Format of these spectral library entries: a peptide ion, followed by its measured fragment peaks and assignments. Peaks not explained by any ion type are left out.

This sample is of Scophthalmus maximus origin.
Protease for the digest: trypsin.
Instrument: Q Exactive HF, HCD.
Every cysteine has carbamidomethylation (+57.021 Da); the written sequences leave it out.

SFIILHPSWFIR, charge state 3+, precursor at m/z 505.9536
MZ 110.071 INT 44 <immonium H>
MZ 120.081 INT 38 <immonium F>
MZ 159.092 INT 5 <immonium W>
MZ 175.120 INT 12 <y1+>
MZ 199.180 INT 16 <int. II-CO>
MZ 207.113 INT 100 <a2+>
MZ 223.155 INT 7 <int. LH-CO>
MZ 227.176 INT 13 <int. II>
MZ 235.106 INT 22 <b2+>
MZ 251.150 INT 18 <int. LH>
MZ 348.190 INT 6 <b3+>
MZ 364.236 INT 11 <int. ILH>
MZ 462.748 INT 15 <y7-H2O++>
MZ 471.751 INT 18 <y7++>
MZ 477.321 INT 8 <int. IILH>
MZ 528.293 INT 7 <y8++>
MZ 584.835 INT 11 <y9++>
MZ 641.374 INT 20 <y10++>
MZ 805.434 INT 98 <y6+>
MZ 942.492 INT 23 <y7+>
MZ 1055.589 INT 6 <y8+>
MZ 1056.583 INT 8 <y8+ iso1>
Certainty: confident

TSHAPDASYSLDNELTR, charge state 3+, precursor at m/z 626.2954
MZ 110.071 INT 20 <immonium H>
MZ 136.076 INT 100 <immonium Y>
MZ 175.119 INT 17 <y1+>
MZ 243.134 INT 9 <int. EL>
MZ 276.168 INT 11 <y2+>
MZ 389.250 INT 15 <y3+>
MZ 397.185 INT 21 <b4+>
MZ 518.290 INT 9 <y4+>
MZ 632.340 INT 31 <y5+>
MZ 680.297 INT 15 <b7+>
MZ 747.362 INT 77 <y6+>
MZ 749.320 INT 33 <b8-H2O+>
MZ 767.331 INT 34 <b8+>
MZ 860.446 INT 34 <y7+>
MZ 947.481 INT 48 <y8+>
MZ 999.411 INT 18 <b10-H2O+>
MZ 1017.428 INT 10 <b10+>
Certainty: confident